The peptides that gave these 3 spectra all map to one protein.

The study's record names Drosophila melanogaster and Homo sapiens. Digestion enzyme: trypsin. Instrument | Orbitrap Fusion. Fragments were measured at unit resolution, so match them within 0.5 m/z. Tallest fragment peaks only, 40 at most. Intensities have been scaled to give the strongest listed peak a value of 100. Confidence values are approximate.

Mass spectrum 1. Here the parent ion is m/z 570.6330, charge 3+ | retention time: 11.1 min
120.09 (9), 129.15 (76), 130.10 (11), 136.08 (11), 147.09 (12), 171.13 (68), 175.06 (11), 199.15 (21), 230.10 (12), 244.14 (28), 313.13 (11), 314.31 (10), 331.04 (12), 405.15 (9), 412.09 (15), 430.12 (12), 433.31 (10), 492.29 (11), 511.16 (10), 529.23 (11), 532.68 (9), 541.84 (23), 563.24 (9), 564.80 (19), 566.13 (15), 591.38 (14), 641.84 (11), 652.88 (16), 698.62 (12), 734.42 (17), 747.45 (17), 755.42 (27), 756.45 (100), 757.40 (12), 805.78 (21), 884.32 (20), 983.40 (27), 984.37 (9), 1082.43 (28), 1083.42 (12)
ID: VVDNTVVVEGKHEER
Confidence in the match: 0.99
What each peak is: 175.06 [y1], 433.31 [y3], 755.42 [y6], 884.32 [y7], 983.40 [y8], 492.29 [y8++], 1082.43 [y9], 541.84 [y9++], 591.38 [y10++], 641.84 [y11++], 756.45 [y13++], 805.78 [y14++], 199.15 [b2], 529.23 [b5], 747.45 [y13-H2O++], 511.16 [b5-H2O], 171.13 [a2], 564.80 [parent-H2O+++], 984.37 [y8 M+1], 1083.42 [y9 M+1]

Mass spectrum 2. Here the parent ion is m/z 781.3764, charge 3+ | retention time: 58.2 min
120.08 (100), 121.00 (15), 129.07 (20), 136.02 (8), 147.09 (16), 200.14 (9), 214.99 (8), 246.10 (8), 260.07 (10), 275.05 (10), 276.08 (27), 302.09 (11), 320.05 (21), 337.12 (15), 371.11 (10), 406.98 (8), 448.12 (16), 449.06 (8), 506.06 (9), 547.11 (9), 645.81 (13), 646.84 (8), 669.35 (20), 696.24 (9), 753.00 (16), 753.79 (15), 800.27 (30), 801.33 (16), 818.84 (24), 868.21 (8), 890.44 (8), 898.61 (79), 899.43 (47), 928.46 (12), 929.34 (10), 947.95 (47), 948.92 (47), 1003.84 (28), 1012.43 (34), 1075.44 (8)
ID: DGFQVC[+57.0215]MDVSQFKPNELTVK
Confidence in the match: 0.99
What each peak is: 147.09 [y1], 246.10 [y2], 800.27 [y7], 928.46 [y8], 1075.44 [y9], 645.81 [y11++], 753.00 [y13++], 818.84 [y14++], 898.61 [y15++], 947.95 [y16++], 1012.43 [y17++], 320.05 [b3], 448.12 [b4], 547.11 [b5], 129.07 [y1-H2O], 302.09 [b3-H2O], 868.21 [b15-H2O++], 120.08 [imm. F], 801.33 [y7 M+1]

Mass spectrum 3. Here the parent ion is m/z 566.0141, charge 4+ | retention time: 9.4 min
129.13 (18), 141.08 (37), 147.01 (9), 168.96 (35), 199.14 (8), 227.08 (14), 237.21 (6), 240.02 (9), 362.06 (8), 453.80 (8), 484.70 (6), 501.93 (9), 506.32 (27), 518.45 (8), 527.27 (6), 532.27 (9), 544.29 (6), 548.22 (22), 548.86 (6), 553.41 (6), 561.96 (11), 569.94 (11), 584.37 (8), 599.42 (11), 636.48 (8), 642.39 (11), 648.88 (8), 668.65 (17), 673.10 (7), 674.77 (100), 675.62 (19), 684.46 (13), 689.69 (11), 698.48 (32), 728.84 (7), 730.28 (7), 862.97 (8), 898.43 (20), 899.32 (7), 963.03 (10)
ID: APAPEAGDGKAENGSGEKMETSK
Confidence in the match: 0.99
What each peak is: 147.01 [y1], 362.06 [y6++], 527.27 [y10++], 584.37 [y11++], 648.88 [y12++], 684.46 [y13++], 862.97 [y17++], 898.43 [y18++], 599.42 [y18+++], 963.03 [y19++], 642.39 [y19+++], 674.77 [y20+++], 698.48 [y21+++], 168.96 [b2], 240.02 [b3], 548.22 [b12++], 129.13 [y1-H2O], 141.08 [a2]

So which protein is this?
Heat shock protein 27 (Hsp27, P02518, Drosophila melanogaster).

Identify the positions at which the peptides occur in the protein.
DGFQVCMDVSQFKPNELTVK (88-107), VVDNTVVVEGKHEER (108-122), APAPEAGDGKAENGSGEKMETSK (191-213).

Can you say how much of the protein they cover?
58 of 213 residues (27%).